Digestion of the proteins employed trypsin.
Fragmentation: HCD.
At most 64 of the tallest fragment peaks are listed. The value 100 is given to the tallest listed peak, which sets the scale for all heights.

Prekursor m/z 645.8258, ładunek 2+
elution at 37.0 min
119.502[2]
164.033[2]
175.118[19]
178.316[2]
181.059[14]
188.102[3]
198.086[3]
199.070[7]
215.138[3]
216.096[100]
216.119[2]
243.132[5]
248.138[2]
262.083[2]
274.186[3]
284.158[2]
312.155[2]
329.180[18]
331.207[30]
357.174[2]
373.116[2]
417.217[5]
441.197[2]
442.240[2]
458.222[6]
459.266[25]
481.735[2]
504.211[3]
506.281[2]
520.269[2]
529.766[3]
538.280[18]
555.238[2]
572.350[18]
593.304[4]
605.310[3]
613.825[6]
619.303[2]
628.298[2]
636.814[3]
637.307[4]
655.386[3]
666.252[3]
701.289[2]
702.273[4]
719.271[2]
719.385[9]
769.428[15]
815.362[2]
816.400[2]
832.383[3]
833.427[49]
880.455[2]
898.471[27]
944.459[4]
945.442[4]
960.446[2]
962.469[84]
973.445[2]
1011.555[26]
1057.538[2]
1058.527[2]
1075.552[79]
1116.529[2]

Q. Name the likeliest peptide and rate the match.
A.
#1 SQIENM(ox)IQGVR: 0.99

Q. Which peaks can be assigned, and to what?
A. y(1) = 175.12, y(2) = 274.19, y(3) = 331.21, y(4) = 459.27, y(5) = 572.35, y(6) = 719.39, y(7) = 833.43, y(7)²⁺ = 417.22, y(8) = 962.47, y(8)²⁺ = 481.74, y(9) = 1075.55, y(9)²⁺ = 538.28, b(2) = 216.10, b(3) = 329.18, b(4) = 458.22, b(7) = 832.38, b(8) = 960.45, b(10) = 1116.53, y(4)-NH3 = 442.24, y(6)-CH4SO = 655.39, y(7)-CH4SO = 769.43, y(7)-NH3 = 816.40, y(8)-CH4SO = 898.47, y(8)-H2O = 944.46, y(8)-NH3 = 945.44, y(9)-CH4SO = 1011.56, y(9)-H2O = 1057.54, y(9)-NH3 = 1058.53, y(9)-CH4SO²⁺ = 506.28, y(9)-NH3²⁺ = 529.77, y(10)-H2O²⁺ = 593.30, b(2)-H2O = 198.09, b(2)-NH3 = 199.07, b(3)-NH3 = 312.16, b(4)-NH3 = 441.20, b(5)-NH3 = 555.24, b(6)-H2O = 701.29, b(6)-NH3 = 702.27, b(7)-NH3 = 815.36, a(2) = 188.10, precursor-CH4SO²⁺ = 613.83, precursor-H2O²⁺ = 636.81, precursor-NH3²⁺ = 637.31, int. IE-CO = 215.14, int. IE = 243.13, int. NM(ox) = 262.08, int. IEN = 357.17, int. IENM(ox) = 504.21

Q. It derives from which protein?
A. RHTO0S04e12200g1_1 (RHTO0S_04e12200g, A0A061AX26, Rhodotorula toruloides), residues 81 to 91 (not unique: other genes encoding it, 3).

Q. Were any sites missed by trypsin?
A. No, none.